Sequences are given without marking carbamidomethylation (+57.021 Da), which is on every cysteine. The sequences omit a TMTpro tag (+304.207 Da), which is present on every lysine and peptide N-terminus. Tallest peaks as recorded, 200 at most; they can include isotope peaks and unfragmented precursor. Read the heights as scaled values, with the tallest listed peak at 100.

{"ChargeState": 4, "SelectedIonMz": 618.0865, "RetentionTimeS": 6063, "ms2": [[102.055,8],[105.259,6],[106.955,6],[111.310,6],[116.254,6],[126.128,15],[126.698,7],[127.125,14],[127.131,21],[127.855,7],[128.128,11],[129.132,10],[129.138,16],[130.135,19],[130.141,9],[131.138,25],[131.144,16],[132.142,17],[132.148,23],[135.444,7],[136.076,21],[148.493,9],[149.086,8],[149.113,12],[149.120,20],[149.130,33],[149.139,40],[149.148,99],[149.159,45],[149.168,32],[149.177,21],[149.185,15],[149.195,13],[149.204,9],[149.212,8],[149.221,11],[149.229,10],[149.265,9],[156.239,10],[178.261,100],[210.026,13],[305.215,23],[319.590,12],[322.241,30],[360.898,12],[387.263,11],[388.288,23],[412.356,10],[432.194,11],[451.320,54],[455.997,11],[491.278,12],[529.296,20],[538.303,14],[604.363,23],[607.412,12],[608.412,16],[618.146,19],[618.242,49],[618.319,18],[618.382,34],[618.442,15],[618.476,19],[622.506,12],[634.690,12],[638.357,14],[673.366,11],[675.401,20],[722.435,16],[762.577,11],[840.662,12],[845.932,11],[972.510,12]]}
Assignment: DALAEATVQAAEMAADGVK (strong, 90%)
Mass error: +3.7 ppm; Explained intensity: 27%; Bonds covered: 6 of 18; Protein: Intermembrane lipid transfer protein VPS13A (Vps13a, Q5H8C4); Protein positions: 1176-1194; Stretches of unproven order: D1-A2, E5-A15, G17-V18
Fragment annotation: 102.06 E immonium; 126.13 tag reporter; 127.13 tag reporter; 127.13 tag reporter; 128.13 tag reporter; 129.13 tag reporter; 129.14 tag reporter; 130.14 tag reporter; 130.14 tag reporter; 131.14 tag reporter; 131.14 tag reporter; 132.14 tag reporter; 132.15 tag reporter; 305.22 cleaved tag; 451.32 y1+; 491.28 b2+; 604.36 b3+; 607.41 y3+; 675.40 b4+; 722.44 y4+

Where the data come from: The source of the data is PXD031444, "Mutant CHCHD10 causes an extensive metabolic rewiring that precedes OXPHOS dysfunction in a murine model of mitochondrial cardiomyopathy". The specimen is from Mus musculus. Sample conditions: material: heart. Enzymatic digestion was performed using trypsin. Instrument: Orbitrap Fusion Lumos; fragmentation: HCD.